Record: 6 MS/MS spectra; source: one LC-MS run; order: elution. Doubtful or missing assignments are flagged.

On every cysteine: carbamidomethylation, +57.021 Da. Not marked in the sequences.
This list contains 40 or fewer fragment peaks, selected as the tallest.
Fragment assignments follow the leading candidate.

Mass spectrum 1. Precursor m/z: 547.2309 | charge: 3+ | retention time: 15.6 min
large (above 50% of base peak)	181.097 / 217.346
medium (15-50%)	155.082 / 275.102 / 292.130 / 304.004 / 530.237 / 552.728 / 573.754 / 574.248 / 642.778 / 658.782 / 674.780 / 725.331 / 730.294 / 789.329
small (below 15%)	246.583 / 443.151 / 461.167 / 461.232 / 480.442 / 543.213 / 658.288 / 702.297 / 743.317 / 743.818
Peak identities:
ion	m/z
y(5)+	702.30
y(6)+ +S	789.33
y(9)++ +GNV	530.24
y(10)++ +S	573.75
y(12)++ +SD	674.78
b(2)+ +YQ	292.13
y(6)-CH4SO+	725.33
y(12)-CH4SO++	642.78
y(13)-NH3++	730.29
b(2)-NH3+	275.10
Top candidate: YQSDSGNVSENHM[Oxidation]R
Match confidence: 0.90
Intensity explained: 40%
Protein match: Cytochrome P450 20A1 (CYP20A1, Q5E980)

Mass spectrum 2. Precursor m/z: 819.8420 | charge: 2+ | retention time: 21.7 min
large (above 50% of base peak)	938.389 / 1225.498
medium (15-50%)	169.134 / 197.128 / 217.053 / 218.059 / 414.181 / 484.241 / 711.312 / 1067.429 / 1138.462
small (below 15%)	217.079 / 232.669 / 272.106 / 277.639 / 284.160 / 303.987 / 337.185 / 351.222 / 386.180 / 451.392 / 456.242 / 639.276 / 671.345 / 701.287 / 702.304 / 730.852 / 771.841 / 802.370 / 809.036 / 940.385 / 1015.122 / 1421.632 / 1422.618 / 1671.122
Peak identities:
ion	m/z
y(6)+	639.28
y(9)+ +PSD	938.39
y(10)+ +E	1067.43
y(11)+ +A	1138.46
y(12)+ +S	1225.50
y(14)+ +PV	1421.63
y(14)++	711.31
b(2)+ +GC	218.06
b(4)+ +PV	414.18
b(7)+ +SAE	701.29
y(14)-H2O++	702.30
internal-PV-CO	169.13
internal-PV	197.13
internal-PVS	284.16
internal-PVSAE	484.24
Top candidate: GCPVSAEPSDSTCGSK
Match confidence: 0.90
Intensity explained: 69%
Protein match: Holocytochrome c-type synthase (HCCS, A5PJG7)

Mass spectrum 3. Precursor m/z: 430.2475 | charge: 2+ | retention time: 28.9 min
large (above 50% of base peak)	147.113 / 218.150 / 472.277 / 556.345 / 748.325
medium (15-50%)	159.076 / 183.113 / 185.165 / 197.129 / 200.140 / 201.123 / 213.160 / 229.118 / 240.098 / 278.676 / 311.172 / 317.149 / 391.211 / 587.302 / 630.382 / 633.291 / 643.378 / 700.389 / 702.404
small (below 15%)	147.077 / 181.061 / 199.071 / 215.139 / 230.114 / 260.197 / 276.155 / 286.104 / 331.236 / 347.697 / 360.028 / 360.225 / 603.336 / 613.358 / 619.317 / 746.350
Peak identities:
ion	m/z
y(1)+ +K	147.11
y(2)+ +I	260.20
y(5)+ +QLE	630.38
b(2)+ +TQ	230.11
y(5)-NH3+	613.36
Top candidate: TQQLEIK
Match confidence: 0.60

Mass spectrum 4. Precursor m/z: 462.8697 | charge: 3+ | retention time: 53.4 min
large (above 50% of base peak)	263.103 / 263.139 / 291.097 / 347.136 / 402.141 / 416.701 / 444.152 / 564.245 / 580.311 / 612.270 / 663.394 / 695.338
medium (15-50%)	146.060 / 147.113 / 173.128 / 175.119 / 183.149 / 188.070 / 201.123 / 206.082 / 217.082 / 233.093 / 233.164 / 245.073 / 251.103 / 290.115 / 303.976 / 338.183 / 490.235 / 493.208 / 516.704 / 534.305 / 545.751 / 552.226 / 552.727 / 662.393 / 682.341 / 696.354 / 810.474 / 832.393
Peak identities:
ion	m/z
y(1)+ +R	175.12
y(4)+ +YLE	580.31
y(5)+ +D	695.34
y(6)+ +H	832.39
y(6)++	416.70
y(7)++ +F	490.24
y(9)++ +DE	612.27
y(8)-H2O++	545.75
a(2)+	251.10
Top candidate: YDEFHDYLER
Match confidence: 0.99
Intensity explained: 27%
Protein match: Ubiquitin carboxyl-terminal hydrolase 47 (USP47, A0A3Q1NK97)

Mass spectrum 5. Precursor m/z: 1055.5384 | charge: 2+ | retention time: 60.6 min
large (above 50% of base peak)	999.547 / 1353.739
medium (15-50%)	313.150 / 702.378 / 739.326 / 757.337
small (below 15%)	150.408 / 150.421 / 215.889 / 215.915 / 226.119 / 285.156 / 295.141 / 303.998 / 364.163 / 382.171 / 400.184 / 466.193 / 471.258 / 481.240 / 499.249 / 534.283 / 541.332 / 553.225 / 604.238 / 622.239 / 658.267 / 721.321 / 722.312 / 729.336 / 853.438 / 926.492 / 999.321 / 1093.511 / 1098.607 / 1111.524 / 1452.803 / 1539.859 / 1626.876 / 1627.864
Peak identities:
ion	m/z
y(6)+	534.28
y(8)+ +PA	702.38
y(11)+ +PSL	999.55
y(12)+ +V	1098.61
y(15)+ +PSA	1353.74
y(16)+ +V	1452.80
y(18)+ +SS	1626.88
y(20)++ +PQ	926.49
b(6)+	658.27
b(7)+ +V	757.34
b(11)+	1111.52
b(4)-H2O+	466.19
b(5)-H2O+	553.23
b(7)-H2O+	739.33
b(11)-H2O+	1093.51
a(7)+	729.34
internal-PQ	226.12
internal-PQS-H2O	295.14
internal-PQS	313.15
internal-PQSS	400.18
internal-PQSSV	499.25
Top candidate: EEPQSSVPSAVPSLPAGSGVSK
Match confidence: 0.90
Intensity explained: 75%

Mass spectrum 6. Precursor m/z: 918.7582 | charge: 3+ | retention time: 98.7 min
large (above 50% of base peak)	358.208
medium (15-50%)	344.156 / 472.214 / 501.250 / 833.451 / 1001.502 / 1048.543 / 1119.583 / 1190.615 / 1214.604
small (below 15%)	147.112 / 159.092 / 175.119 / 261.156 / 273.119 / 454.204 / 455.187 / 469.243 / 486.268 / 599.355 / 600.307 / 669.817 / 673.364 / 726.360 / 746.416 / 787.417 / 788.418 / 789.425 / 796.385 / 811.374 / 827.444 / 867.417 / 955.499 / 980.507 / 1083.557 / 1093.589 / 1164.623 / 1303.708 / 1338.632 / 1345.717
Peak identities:
ion	m/z
y(1)+ +R	175.12
y(3)+ +YY	501.25
y(4)+ +V	600.31
y(6)+ +NL	827.44
y(7)+ +Q	955.50
y(8)+ +Q	1083.56
y(9)+ +M	1214.60
Top candidate: SAASYMLFDPEDNVMQQNLVYYR
Match confidence: 0.90
Intensity explained: 16%
Protein match: Endoplasmic reticulum protein SC65 (P3H4, F1MC10)

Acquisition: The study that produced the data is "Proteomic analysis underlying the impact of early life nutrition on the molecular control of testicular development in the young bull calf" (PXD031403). The sample was obtained from Bos taurus. Conditions of this sample: material: testes parenchyma. Proteins were proteolysed with trypsin. Fragment spectra were generated by HCD and measured on Q Exactive.